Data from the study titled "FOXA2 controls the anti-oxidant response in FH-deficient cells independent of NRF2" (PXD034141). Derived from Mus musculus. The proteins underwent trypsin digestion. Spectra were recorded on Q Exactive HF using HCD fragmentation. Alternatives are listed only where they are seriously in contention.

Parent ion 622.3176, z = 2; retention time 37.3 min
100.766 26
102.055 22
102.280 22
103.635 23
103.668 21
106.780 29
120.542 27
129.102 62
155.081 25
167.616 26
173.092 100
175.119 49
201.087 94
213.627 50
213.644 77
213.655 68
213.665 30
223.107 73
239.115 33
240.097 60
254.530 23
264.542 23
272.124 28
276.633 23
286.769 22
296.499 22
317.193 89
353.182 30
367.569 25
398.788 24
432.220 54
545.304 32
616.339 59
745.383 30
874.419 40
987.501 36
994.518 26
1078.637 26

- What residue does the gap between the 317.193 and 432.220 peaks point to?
  A difference of 115.027 is observed; it matches asparagine (N) with deamidation, residue mass 115.027.

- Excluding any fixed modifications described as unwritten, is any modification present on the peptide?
  Yes, the peptide is modified: deamidation on N8.

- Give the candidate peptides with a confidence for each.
  QQLEEALN[Deamidated]AAR
Reliability: almost certain

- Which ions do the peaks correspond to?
  175.119: y1, 317.193: y3, 432.220: y4, 545.304: y5, 616.339: y6, 745.383: y7, 874.419: y8, 987.501: y9, 239.115: b2-H2O, 240.097: b2-NH3, 353.182: b3-NH3, 102.055: E immonium

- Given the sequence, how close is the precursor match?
  The calculated m/z equals 622.3175; accordingly, the error equals +0.2 ppm.

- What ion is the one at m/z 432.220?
  m/z 432.220 is assigned as y4, that is, the last 4 residues (NAAR), charge 1+.

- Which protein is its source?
  Cingulin (Cgn, A0A5F8MPT6), residues 764 to 774.